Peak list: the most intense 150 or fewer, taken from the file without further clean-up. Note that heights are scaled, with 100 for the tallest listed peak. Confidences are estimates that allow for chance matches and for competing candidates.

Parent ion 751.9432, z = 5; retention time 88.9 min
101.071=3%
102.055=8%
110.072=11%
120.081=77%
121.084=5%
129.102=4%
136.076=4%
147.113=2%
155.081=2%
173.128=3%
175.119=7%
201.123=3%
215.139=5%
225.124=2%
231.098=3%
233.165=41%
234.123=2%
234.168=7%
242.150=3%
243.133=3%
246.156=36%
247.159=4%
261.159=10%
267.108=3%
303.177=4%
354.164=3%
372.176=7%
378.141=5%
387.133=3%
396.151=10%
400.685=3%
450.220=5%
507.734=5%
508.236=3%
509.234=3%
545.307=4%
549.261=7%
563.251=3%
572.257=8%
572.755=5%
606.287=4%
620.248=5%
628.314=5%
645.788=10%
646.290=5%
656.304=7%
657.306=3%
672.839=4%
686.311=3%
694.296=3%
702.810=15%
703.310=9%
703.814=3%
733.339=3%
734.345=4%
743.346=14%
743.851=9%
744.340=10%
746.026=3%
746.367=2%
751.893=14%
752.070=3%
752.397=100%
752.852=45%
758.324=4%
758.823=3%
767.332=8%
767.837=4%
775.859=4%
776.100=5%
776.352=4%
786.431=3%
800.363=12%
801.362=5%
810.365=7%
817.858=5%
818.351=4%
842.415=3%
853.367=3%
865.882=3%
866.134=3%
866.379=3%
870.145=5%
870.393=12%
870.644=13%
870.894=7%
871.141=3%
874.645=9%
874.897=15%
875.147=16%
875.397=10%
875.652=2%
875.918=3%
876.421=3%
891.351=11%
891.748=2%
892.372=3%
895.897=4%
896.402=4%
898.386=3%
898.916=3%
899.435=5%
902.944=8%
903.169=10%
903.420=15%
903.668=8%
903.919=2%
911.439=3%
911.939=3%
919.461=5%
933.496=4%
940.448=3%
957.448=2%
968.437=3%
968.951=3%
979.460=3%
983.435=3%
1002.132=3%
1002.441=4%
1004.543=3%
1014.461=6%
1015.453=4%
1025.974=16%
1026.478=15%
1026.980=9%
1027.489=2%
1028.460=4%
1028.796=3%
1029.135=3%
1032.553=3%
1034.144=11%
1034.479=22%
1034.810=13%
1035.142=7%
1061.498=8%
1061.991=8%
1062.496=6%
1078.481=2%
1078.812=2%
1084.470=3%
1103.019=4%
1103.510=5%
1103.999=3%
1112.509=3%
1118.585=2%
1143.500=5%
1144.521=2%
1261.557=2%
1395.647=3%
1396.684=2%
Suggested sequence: FLEEHPGGEEVLREQAGGDATENFEDVGH(+57.02)STDAR
Confidence: 0.60
Alternatives: FLEEHPGGEEVLREQAGGDATENFEDVGHSTD(+57.02)AR, probability 0.10; none of these, probability 0.30
Measured neutral mass: 3754.680 Da
Peak identities (first sequence):
101.071	immonium Q
102.055	immonium E
110.072	immonium H
120.081	immonium F
121.084	immonium F 13C
155.081	int. PG
175.119	y1+
215.139	int. LE-CO
225.124	int. LE-H2O
231.098	int. TE
233.165	a2+
234.168	a2+ 13C
243.133	int. LE
246.156	y2+
247.159	y2+ 13C
261.159	b2+
267.108	int. EH
372.176	y6++
378.141	int. EEH-H2O
396.151	int. EEH
400.685	y7++
450.220	y8++
507.734	y9++
508.236	y9++ 13C
509.234	int. LEEH
549.261	y5+
563.251	b10++
572.257	y10++
572.755	y10++ 13C
628.314	a5+
645.788	y11++
646.290	y11++ 13C
656.304	b5+
657.306	b5+ 13C
694.296	y12-NH3++
702.810	y12++
703.310	y12++ 13C
703.814	y12++ 13C2
743.346	y6+
758.324	y13-H2O++
758.823	y13-H2O++ 13C
767.332	y13++
767.837	y13++ 13C
800.363	y7+
801.362	y7+ 13C
817.858	y14++
853.367	y15++
875.918	b15++
876.421	b15++ 13C
899.435	y8+
911.439	b16++
911.939	b16++ 13C
1014.461	y9+
1025.974	b19++
1026.478	b19++ 13C
1026.980	b19++ 13C2
1027.489	b19++ 13C3
1034.144	y29+++
1034.479	y29+++ 13C
1034.810	y29+++ 13C2
1035.142	y29+++ 13C3
1061.498	b20++
1061.991	b20++ 13C
1062.496	b20++ 13C2
1103.019	b21-H2O++
1143.500	y10+

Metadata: This one is from Mus musculus. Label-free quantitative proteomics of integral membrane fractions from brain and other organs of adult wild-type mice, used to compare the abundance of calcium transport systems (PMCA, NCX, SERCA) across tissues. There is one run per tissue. Sample details: genotype: wild type; material: lung; extract: integral membrane fraction (carbonate-extracted); time: adult. Proteolysis was carried out with trypsin.